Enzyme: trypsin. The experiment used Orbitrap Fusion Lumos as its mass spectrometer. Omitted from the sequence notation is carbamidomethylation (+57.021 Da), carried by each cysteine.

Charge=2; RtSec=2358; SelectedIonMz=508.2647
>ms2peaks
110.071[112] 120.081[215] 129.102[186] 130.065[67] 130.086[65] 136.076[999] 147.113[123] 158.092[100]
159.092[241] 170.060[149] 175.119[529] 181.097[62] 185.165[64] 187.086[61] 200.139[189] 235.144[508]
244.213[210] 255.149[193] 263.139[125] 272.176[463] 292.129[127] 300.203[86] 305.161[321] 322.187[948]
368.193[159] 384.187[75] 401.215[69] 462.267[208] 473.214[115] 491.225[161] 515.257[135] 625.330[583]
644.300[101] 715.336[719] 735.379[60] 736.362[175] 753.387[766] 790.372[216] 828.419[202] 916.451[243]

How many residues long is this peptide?
A total of 8 residues.

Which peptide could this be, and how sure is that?
VYQYSSIR
Certainty: confident

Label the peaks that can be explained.
  136.076 Imm-Y
  158.092 y1-NH3
  175.119 y1
  235.144 a2
  263.139 b2
  292.129 internal YQ
  368.193 y6-H2O++
  462.267 y4
  625.330 y5
  735.379 y6-H2O
  736.362 y6-NH3
  753.387 y6
  916.451 y7
Looks chimeric with: WIAENPER (2+, m/z 507.75): y3 401.215, y4 515.257, y5 644.300, y6 715.336, y7 828.419